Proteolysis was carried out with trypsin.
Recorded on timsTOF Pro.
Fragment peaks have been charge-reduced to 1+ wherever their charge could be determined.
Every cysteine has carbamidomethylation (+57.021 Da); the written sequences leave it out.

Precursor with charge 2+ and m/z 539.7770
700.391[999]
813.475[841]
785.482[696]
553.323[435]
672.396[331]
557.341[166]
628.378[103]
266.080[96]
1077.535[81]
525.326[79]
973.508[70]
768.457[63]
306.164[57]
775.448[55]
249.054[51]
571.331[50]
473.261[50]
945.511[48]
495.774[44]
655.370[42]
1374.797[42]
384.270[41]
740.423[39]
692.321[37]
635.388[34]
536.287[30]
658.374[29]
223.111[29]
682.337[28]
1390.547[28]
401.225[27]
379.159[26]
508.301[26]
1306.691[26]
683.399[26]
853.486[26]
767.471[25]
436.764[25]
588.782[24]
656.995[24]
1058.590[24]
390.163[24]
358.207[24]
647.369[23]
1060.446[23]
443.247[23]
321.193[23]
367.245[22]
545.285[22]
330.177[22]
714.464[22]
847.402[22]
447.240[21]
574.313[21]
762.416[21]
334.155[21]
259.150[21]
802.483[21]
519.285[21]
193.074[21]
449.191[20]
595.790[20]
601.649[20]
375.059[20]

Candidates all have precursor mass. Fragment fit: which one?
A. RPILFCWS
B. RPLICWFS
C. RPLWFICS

C
Matching the b and y ions to the spectrum gives 2 for A, 2 for B and 6 for C.

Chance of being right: 0.98
What each peak is: 266.080 = y2, 334.155 = internal WF, 367.245 = b3, 447.240 = internal LWF, 525.326 = a4, 553.323 = b4, 672.396 = a5, 700.391 = b5, 785.482 = a6, 813.475 = b6, 945.511 = a7, 973.508 = b7